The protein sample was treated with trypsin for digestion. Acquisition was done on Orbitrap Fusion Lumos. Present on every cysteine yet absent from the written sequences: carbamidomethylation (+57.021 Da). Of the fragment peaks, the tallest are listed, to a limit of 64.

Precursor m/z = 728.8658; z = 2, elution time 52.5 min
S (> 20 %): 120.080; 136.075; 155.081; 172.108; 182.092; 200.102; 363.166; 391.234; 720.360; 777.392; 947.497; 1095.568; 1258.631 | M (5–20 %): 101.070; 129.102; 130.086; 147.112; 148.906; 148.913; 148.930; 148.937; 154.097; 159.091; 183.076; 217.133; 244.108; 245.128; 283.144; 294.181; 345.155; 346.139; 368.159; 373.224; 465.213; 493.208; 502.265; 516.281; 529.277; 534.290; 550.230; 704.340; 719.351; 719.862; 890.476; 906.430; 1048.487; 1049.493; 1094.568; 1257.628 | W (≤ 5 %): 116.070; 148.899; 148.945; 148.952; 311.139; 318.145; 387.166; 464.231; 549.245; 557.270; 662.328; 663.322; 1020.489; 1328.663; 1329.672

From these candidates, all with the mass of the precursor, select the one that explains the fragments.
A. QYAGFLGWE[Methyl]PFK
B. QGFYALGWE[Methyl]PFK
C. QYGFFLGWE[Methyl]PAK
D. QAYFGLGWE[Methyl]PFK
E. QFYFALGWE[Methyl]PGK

Choice D (QAYFGLGWE[Methyl]PFK).

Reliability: 90%
Peaks accounted for: y3 at 391.234; immonium Y at 136.075; immonium F at 120.080; y6 at 777.392; b2 at 200.102; y8 at 947.497; a2 at 172.108; b3 at 363.166; b2-18 at 182.092; y9 iso1 at 1095.568; y9 at 1094.568; y2 at 294.181; internal PF at 245.128; y1 at 147.112; b3-17 at 346.139; internal PF-28 at 217.133; b5-17 at 550.230; y10 at 1257.628; b3-18 at 345.155; y4-18 at 516.281; b4-17 at 493.208; y4 at 534.290; internal YF-28 at 283.144; y7 at 890.476; b9-18 iso1 at 1049.493; p-18^2 at 719.862; b9-18 at 1048.487; a1 at 101.070; b2-17 at 183.076; y1-18 at 129.102; internal YFG at 368.159; b7-18 at 719.351; internal GW at 244.108; immonium W at 159.091; y1-17 at 130.086; y3-18 at 373.224; y11 iso1 at 1329.672; internal YF at 311.139; internal GWE[Methyl] at 387.166; b6-18 at 662.328; b5-18 at 549.245; y11 at 1328.663